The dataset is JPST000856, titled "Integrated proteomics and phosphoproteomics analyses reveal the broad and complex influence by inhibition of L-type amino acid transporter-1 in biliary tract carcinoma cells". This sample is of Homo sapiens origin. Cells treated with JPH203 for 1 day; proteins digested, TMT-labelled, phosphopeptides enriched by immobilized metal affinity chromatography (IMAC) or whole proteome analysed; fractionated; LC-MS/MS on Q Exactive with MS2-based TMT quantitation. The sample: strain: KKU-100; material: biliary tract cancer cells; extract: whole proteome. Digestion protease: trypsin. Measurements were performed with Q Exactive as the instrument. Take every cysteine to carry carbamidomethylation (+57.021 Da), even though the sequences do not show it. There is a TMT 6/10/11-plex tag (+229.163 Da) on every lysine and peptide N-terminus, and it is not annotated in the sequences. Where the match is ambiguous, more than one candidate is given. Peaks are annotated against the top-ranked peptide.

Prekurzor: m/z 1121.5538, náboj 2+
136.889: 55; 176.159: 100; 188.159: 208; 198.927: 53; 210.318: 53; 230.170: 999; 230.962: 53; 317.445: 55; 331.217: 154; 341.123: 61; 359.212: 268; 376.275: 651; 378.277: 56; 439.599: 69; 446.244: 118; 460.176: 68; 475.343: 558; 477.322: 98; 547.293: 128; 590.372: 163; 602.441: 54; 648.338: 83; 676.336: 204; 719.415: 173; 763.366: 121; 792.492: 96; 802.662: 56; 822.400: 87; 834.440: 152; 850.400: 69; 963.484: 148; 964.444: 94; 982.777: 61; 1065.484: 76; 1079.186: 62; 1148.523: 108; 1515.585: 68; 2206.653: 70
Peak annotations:
376.275: y1 +K
475.343: y2 +V
590.372: y3 +D
719.415: y4 +E
834.440: y5 +D
963.484: y6 +E
359.212: b1 +E
446.244: b2 +S
547.293: b3 +T
676.336: b4 +E
763.366: b5 +S
850.400: b6 +S
964.444: b7 +N
1065.484: b8 +T
1148.523: b9-H2O
331.217: a1
648.338: a4
822.400: a6
230.170: cleaved tag
ID: ESTESSNTTIEDEDVK, probability 0.99
Explained intensity: 76% | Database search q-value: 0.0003 | Order not shown by the fragments: T9-I10